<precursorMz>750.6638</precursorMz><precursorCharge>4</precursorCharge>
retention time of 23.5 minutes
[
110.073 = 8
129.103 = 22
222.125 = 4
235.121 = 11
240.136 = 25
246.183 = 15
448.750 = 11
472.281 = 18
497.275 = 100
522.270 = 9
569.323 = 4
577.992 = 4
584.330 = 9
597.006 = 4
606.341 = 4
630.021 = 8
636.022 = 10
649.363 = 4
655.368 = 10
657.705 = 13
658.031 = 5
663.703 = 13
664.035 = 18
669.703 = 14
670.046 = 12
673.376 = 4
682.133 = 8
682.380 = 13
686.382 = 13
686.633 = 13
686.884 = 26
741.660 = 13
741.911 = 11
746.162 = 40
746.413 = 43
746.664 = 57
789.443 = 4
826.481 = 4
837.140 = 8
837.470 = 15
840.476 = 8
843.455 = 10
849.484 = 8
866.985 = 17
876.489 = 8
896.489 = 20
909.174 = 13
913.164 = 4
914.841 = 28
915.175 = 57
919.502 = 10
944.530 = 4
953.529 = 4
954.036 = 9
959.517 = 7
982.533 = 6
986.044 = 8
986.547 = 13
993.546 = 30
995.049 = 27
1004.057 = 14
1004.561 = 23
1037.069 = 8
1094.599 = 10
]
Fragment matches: imm. H at 110.073, y1-18 at 129.103, internal-PH at 235.121, b2-18 at 240.136, y2 at 246.183, y8^2 at 448.750, y4 at 472.281, y9^2 at 497.275, internal-PPQAQ at 522.270, b11-17^2 at 569.323, b17^3 at 636.022, b18^3 at 669.703, y25^4 at 686.382, y25^4 isotope at 686.633, y25^4 2nd isotope at 686.884, precursor-18^4 at 746.162, precursor-17^4 at 746.413, precursor-17^4 isotope at 746.664, b15-18^2 at 840.476, b23^3 at 843.455, b15^2 at 849.484, y8 at 896.489, y25^3 at 914.841, y25^3 isotope at 915.175, b17-18^2 at 944.530, b17^2 at 953.529, b17^2 isotope at 954.036, y9 at 993.546, b18-18^2 at 995.049, b18^2 at 1004.057, b18^2 isotope at 1004.561, y19^2 at 1037.069, y10 at 1094.599
Possible sequences:
1. EKPHKAHVGVAHRIHHATPPQAQPEVK (fairly high)
Modified residues: none | Formula: C133H211N45O35 | Share of listed intensity explained: 72% | Bond coverage: 8 of 26 | Protein: Coiled-coil domain-containing protein 92 (CCDC92, Q53HC0) | Position in protein: 282-308 | Observed mass: 2998.626 Da

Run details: Sample from Homo sapiens. The digest was prepared with trypsin. Fragmentation was carried out by HCD.